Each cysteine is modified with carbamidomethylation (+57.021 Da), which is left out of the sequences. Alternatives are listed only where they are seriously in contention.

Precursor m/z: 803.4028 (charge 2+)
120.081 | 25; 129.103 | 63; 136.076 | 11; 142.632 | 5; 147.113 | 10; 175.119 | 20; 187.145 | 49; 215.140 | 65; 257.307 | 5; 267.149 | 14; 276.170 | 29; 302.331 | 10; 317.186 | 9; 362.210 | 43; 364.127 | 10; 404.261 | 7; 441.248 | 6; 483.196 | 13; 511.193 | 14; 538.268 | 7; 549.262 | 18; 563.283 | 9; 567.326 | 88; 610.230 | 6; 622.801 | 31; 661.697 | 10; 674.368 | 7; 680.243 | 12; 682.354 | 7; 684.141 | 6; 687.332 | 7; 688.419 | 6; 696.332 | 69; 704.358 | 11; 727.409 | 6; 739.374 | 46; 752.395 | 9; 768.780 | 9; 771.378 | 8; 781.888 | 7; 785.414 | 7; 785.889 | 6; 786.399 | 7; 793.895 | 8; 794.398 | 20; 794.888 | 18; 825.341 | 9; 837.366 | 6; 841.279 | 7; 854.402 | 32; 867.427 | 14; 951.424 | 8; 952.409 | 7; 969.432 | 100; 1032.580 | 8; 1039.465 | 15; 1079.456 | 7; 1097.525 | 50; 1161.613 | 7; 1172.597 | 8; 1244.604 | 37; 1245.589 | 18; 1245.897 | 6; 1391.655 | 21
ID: TIFFKDDGN(+0.98)YKTR
Conf.: 0.99
Also possible: none close
PTMs: deamidation on N9
Monoisotopic mass: 1604.7835 Da
Bond coverage: 11 of 12
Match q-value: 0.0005
Protein match: Green fluorescent protein (GFP, P42212)
Position in protein: 97-109
Organism: Aequorea victoria
Neutral mass: 1604.791 Da
Peaks accounted for: F immonium at 120.081 | Y immonium at 136.076 | y1 at 175.119 | a2 at 187.145 | b2 at 215.140 | y2 at 276.170 | b3 at 362.210 | y3 at 404.261 | int FFKD at 538.268 | y9²⁺ at 549.262 | y4 at 567.326 | y10²⁺ at 622.801 | y5 at 682.354 | y11-H2O²⁺ at 687.332 | y11²⁺ at 696.332 | y6 at 739.374 | b6 at 752.395 | precursor-H2O²⁺ at 794.398 | precursor-NH3²⁺ at 794.888 | y7-NH3 at 837.366 | y7 at 854.402 | b7 at 867.427 | y8-H2O at 951.424 | y8-NH3 at 952.409 | y8 at 969.432 | b9 at 1039.465 | y9 at 1097.525 | y10 at 1244.604 | y11 at 1391.655

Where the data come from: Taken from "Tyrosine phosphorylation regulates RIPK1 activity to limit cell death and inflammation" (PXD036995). The biological material was derived from Homo sapiens. The sample: strain: HEK293T; material: cells; genotype: overexpression of Flag-tagged human RIPK1; treatment: anti-Flag pull-down of Flag-RIPK1; extract: anti-Flag immunoprecipitate, in-gel tryptic digest. The proteins had been digested by trypsin. Instrument used: Orbitrap Fusion. Fragmentation used: HCD.